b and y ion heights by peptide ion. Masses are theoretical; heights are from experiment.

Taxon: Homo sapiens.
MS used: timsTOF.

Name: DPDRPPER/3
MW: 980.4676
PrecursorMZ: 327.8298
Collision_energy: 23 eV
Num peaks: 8
304.162 550 y2
327.688 396 y5^2
385.201 521 y6^2
401.214 951 y3
433.728 434 y7^2
484.215 415 b4
498.267 999 y4
769.395 565 y6

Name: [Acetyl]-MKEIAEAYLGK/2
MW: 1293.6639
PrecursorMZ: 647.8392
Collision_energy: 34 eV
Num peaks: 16
302.153 816 b2
317.218 503 y3
431.196 490 b3
480.282 457 y4
544.280 300 b4
551.319 666 y5
615.317 366 b5
680.361 202 y6
744.360 725 b6
751.398 594 y7
815.397 189 b7
864.483 999 y8
978.460 483 b8
993.525 353 y9
1091.544 313 b9
1121.620 287 y10

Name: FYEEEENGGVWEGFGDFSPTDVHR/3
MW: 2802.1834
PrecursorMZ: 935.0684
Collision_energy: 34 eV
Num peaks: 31
311.139 500 b2
314.164 621 y5^2
406.206 679 y7^2
440.182 269 b3
526.273 359 y4
565.765 737 y10^2
569.224 410 b4
627.321 199 y5
667.810 884 y12^2
698.267 333 b5
724.374 615 y6
811.406 224 y7
825.371 602 y14^2
827.309 980 b6
874.905 621 y15^2
903.416 557 y16^2
931.926 704 y17^2
941.352 442 b7
958.474 506 y8
988.948 538 y18^2
998.374 397 b8
1053.469 833 y19^2
1055.395 397 b9
1073.501 295 y9
1117.990 506 y20^2
1130.522 199 y10
1154.464 999 b10
1182.512 628 y21^2
1247.033 378 y22^2
1328.565 237 y23^2
1340.543 340 b11

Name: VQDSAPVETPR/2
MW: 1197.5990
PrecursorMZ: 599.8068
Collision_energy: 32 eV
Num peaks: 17
228.134 128 b2
272.172 73 y2
343.161 40 b3
373.219 54 y3
430.193 73 b4
501.230 169 b5
502.262 194 y4
598.283 72 b6
601.330 106 y5
697.352 28 b7
698.383 999 y6
769.420 270 y7
826.394 43 b8
856.452 437 y8
927.442 24 b9
971.479 840 y9
1099.538 68 y10

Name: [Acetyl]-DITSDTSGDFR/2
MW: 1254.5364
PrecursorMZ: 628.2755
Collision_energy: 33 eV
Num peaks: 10
271.129 512 b2
322.187 306 y2
372.177 472 b3
494.236 301 y4
581.268 532 y5
675.283 301 b6
682.315 472 y6
797.342 582 y7
884.374 823 y8
985.422 999 y9